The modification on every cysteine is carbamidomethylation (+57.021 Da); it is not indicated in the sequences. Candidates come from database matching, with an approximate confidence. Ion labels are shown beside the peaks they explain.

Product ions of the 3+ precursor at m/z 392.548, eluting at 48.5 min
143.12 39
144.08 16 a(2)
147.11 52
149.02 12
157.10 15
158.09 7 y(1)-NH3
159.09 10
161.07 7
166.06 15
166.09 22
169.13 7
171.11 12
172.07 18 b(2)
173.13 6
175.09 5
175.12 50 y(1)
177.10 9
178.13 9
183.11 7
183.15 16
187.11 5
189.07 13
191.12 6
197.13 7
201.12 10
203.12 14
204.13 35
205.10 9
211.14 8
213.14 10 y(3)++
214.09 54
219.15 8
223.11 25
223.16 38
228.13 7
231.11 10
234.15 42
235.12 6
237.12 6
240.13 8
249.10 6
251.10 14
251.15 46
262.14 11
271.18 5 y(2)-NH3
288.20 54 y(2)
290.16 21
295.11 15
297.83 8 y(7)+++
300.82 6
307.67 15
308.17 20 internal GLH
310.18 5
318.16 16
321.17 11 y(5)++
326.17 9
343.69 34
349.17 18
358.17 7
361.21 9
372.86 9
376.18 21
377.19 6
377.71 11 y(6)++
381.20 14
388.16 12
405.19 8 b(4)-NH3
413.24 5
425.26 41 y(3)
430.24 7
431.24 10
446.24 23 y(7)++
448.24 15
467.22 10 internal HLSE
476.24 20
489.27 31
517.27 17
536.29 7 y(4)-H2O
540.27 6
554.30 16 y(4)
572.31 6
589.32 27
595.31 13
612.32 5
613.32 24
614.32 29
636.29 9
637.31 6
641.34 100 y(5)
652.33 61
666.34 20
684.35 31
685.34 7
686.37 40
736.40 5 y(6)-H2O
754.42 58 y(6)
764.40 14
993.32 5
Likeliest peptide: NGLHLSEHIR
Confidence: 99%
Calculated mass: 1174.6207 Da | Explained intensity: 27% | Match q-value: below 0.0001 | Protein: Neurolysin, mitochondrial (Nln, P42676) | Location: 176-185 | Taxon: Rattus norvegicus | Neutral mass: 1174.622 Da
Likely co-fragmented peptide: MGFVDSK [z=2] - 147.11 y(1), 189.07 b(2), 234.15 y(2), 349.17 y(3), 448.24 y(4), 595.31 y(5), 652.33 y(6)

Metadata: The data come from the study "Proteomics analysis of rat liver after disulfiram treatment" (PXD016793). The biological material was derived from Rattus norvegicus. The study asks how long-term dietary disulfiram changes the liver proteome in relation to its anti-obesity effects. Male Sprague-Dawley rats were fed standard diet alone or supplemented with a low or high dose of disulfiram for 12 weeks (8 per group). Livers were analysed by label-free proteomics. Sample conditions: strain: Sprague-Dawley; material: liver; treatment: none (standard diet alone); dose: 0 mg/kg body weight; medium: standard diet; time: 12 weeks. Protease used: trypsin. Instrument = Q Exactive; fragmentation = HCD.